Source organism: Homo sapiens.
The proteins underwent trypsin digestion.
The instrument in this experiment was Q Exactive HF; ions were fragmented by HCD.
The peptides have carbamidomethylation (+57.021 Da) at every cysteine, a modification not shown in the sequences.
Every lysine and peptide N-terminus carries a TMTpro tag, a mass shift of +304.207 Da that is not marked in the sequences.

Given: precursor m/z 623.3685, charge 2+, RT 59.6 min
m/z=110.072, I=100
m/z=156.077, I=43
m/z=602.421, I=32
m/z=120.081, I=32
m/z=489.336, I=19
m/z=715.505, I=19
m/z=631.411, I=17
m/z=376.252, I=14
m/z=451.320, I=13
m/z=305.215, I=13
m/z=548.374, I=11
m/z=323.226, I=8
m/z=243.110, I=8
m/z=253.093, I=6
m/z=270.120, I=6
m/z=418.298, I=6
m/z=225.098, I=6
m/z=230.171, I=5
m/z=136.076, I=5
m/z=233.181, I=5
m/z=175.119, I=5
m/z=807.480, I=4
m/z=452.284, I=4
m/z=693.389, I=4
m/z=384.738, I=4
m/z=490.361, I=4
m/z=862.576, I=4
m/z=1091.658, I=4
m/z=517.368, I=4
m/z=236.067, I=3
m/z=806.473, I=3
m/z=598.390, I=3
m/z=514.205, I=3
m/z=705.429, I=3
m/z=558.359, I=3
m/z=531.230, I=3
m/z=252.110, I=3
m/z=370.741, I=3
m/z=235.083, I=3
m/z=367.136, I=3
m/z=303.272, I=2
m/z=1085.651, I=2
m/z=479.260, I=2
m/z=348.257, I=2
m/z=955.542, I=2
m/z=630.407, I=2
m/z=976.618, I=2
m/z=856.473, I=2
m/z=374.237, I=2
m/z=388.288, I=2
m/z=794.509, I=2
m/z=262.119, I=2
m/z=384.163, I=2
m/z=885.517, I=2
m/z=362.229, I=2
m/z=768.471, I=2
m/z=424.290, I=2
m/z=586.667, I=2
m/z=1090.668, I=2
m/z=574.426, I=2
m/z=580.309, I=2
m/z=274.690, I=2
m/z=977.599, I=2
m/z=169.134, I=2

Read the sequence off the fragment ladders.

Neutral mass 1244.722 Da (precursor m/z 623.3685, 2+).

The y ions, taken from the C-terminus, build up from water plus a proton (19.018):
y1 156.077: +137.059 = H
y2 270.120: +114.043 = N
y3 384.163: +114.043 = N
y4 531.230: +147.067 = F
Whole peptide (MH+) minus the last y ion: 714.50 = a gap, left open

Reading the b ions from the N-terminus, with a proton (1.007) as the start:
b1 376.252: +375.245 = A with the terminal +304.21
b2 489.336: +113.084 = L/I
b3 602.421: +113.085 = L/I
b4 715.505: +113.084 = L/I
b5 862.576: +147.071 = F
b6 976.618: +114.042 = N
b7 1090.668: +114.050 = N
Delta (MH+ - H2O - last b): 137.05 = H

The matched peptide is AILIFNNH, calculated mass 1244.720 Da. The masses do not tell L from I, so that choice is not read from the ladders.

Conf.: 99%
Labelled peaks: 156.077 -> y1 | 270.120 -> y2 | 384.163 -> y3 | 531.230 -> y4 | 376.252 -> b1 | 489.336 -> b2 | 602.421 -> b3 | 715.505 -> b4 | 862.576 -> b5 | 976.618 -> b6 | 1090.668 -> b7 | 252.110 -> y2-18 | 253.093 -> y2-17 | 367.136 -> y3-17 | 514.205 -> y4-17 | 348.257 -> a1 | 574.426 -> a3 | 262.119 -> FN internal | 110.072 -> immonium H | 120.081 -> immonium F | 305.215 -> whole tag